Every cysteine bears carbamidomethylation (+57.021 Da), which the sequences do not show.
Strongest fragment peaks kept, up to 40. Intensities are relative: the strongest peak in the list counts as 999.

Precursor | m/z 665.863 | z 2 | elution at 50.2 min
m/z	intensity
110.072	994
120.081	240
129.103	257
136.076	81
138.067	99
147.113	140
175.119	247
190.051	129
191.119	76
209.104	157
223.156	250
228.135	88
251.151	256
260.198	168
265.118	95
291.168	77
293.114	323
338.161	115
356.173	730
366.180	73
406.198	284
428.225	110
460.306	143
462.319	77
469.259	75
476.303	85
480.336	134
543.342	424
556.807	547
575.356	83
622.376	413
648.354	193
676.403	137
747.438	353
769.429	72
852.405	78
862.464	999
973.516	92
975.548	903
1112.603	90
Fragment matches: 175.119 is y1; 575.356 is y5; 676.403 is y6; 747.438 is y7; 862.464 is y8; 975.548 is y9; 1112.603 is y10; 556.807 is y10++; 356.173 is b3; 469.259 is b4; 338.161 is b3-H2O; 191.119 is a2; 209.104 is int. AH; 223.156 is int. HL-CO; 251.151 is int. HL; 366.180 is int. HLD; 110.072 is immonium H; 120.081 is immonium F
First choice: FAHLDATTVLSR [90%]
Molecular formula: C59H95N17O18; Calculated monoisotopic mass: 1329.7041 Da; Explained intensity: 64%; Cleavages seen: 7 of 11; Protein: ATP synthase F(1) complex subunit beta, mitochondrial (ATP5F1B, P06576); Protein positions: 376-387; Protein's organism: Homo sapiens; Order not fixed by the main ion series: F1-A2, T8-S11

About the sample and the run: The analysed material came from Homo sapiens. Sample details: material: liver tissue; method: LC-MS/MS, Q Exactive HF. The method of fragmentation was HCD.